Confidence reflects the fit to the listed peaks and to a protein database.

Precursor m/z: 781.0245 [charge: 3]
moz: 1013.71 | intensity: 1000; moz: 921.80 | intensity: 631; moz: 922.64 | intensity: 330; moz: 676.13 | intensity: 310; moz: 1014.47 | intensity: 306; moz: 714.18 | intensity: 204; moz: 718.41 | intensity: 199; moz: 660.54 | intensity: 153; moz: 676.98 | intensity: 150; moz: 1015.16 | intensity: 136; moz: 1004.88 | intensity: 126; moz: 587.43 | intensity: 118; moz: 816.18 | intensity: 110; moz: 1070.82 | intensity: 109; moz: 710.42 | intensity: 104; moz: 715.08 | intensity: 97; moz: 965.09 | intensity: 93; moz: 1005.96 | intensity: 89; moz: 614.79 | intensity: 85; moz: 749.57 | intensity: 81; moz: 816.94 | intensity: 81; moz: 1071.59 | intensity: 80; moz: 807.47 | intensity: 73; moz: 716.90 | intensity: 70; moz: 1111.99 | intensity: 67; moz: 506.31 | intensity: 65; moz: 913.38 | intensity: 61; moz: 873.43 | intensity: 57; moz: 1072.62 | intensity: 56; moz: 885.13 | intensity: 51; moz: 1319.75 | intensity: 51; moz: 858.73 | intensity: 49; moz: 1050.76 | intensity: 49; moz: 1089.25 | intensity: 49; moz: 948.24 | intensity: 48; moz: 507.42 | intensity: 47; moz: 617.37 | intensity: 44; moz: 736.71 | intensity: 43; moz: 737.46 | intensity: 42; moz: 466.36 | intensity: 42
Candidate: LSDPSPNPTGSDHNGFPDSSFR(+10.01) (90%)
PTMs: a heavy SILAC label on R22
Theoretical neutral mass: 2340.0282 Da
Error: +10.0 ppm
Share of listed intensity explained: 52%
Bonds covered: 10 of 21
Source protein: Methylcytosine dioxygenase TET1 (Tet1, Q3URK3)
Location: 269-290
Order taken from the database: L1-S2, P6-N7, P8-T9, G10-D12, H13-N14, G15-F16, P17-D18, S19-R22
Ions assigned: y4+ = 506.31; y10++ = 587.43; y17+++ = 614.79; y19+++ = 676.13; b14++ = 710.42; y13++ = 716.90; y6+ = 718.41; y15++ = 816.18; y17++ = 921.80; y18++ = 965.09; y19++ = 1013.71; y20++ = 1070.82

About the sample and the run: Sampled organism(s): Mus musculus. The study asks whether TET1 has catalytic activity-independent functions at bivalent genes in mouse embryonic stem cells by mapping its protein interactome. FLAG-tagged TET1 immunoprecipitates were compared with empty-vector immunoprecipitates by SILAC, in two label-swapped biological replicates. Proteolysis was carried out with trypsin. Measured on LTQ Orbitrap Velos (CID). The fragment scans are low resolution (about ±0.5 m/z).